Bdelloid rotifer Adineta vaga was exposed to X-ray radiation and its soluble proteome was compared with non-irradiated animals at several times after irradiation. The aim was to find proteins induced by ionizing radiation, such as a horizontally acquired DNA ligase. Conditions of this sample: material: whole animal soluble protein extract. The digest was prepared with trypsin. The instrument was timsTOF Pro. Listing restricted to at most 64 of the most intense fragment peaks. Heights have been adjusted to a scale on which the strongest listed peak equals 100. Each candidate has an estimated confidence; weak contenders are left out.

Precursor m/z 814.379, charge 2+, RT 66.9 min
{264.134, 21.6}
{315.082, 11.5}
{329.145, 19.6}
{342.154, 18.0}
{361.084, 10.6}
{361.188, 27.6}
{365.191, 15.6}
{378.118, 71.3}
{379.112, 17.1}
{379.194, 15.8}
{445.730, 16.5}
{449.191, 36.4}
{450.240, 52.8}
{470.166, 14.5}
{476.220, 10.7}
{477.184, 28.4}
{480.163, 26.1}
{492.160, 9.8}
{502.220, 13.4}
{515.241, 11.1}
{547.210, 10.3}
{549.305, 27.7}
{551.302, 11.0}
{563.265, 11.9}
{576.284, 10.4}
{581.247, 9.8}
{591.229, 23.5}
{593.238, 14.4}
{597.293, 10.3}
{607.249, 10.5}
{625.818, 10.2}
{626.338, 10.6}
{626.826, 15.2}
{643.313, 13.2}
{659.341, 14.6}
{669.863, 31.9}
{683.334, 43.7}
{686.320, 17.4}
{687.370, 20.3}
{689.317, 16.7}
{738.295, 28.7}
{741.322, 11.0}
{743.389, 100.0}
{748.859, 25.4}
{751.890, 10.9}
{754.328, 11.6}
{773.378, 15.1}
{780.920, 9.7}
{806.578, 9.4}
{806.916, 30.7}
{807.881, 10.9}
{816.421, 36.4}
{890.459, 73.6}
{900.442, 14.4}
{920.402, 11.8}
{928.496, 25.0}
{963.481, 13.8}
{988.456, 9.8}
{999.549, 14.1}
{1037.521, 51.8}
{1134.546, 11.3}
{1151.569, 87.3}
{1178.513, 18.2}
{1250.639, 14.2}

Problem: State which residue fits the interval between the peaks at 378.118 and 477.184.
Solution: With a residue mass of 99.068, valine (V) matches the gap of 99.066.

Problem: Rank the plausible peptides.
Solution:
- MMDVNFFGHVAMTK, 99%

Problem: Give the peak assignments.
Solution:
mz,ion
379.194,y3
450.240,y4
549.305,y5
743.389,y7
890.459,y8
445.730,y8 2+
1037.521,y9
1151.569,y10
576.284,y10 2+
1250.639,y11
625.818,y11 2+
683.334,y12 2+
748.859,y13 2+
378.118,b3
477.184,b4
591.229,b5
738.295,b6
1178.513,b10
741.322,b13 2+
361.188,y3-H2O
1134.546,y10-NH3
581.247,b10-NH3 2+
449.191,a4
329.145,internal DVN
342.154,internal FGH
365.191,internal GHVA

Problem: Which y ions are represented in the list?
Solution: y3, y4, y5, y7, y8, y9, y10, y11, y12 and y13.

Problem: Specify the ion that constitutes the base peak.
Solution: Ion y7 is the peak at m/z 743.389: the last 7 residues (GHVAMTK), charge 1+.

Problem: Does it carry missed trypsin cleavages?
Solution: It has none.

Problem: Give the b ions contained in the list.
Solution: b3, b4, b5, b6, b10 and b13.